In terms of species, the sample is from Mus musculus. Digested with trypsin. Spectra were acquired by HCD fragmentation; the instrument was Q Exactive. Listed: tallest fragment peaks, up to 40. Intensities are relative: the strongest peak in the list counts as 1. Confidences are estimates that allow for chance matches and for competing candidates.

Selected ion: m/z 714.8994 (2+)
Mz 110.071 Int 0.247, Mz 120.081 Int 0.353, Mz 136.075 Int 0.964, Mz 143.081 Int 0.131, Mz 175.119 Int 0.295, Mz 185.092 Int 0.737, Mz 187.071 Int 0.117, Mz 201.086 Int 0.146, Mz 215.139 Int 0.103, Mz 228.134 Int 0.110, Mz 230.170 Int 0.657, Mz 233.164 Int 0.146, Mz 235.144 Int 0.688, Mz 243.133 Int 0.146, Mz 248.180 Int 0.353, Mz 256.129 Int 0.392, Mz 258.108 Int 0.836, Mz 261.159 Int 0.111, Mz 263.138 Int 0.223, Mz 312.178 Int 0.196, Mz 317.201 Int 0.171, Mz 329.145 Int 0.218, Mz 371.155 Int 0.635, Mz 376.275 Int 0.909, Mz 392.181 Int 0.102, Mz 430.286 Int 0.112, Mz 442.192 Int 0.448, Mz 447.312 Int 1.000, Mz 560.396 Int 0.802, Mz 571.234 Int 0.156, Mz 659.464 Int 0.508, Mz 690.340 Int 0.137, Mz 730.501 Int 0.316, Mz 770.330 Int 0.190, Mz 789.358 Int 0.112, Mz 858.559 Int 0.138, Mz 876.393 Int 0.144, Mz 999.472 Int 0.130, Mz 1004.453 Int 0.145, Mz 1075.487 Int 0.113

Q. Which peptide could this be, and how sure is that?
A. [Acetyl]-AAADAEQAVLAK[TMT6plex] - 99%

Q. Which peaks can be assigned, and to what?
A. int. AA = 143.081, b2 = 185.092, int. AD = 187.071, int. AE = 201.086, a3 = 228.134, tag ion = 230.170, b3 = 256.129, int. EQ = 258.108, int. AEQ = 329.145, b4 = 371.155, y1 = 376.275, y2-NH3 = 430.286, b5 = 442.192, y2 = 447.312, y3 = 560.396, b6 = 571.234, y4 = 659.464, y5 = 730.501, b8 = 770.330, y6 = 858.559

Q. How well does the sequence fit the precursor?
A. Taking 714.8984 as the calculated m/z, the error equals +1.4 ppm.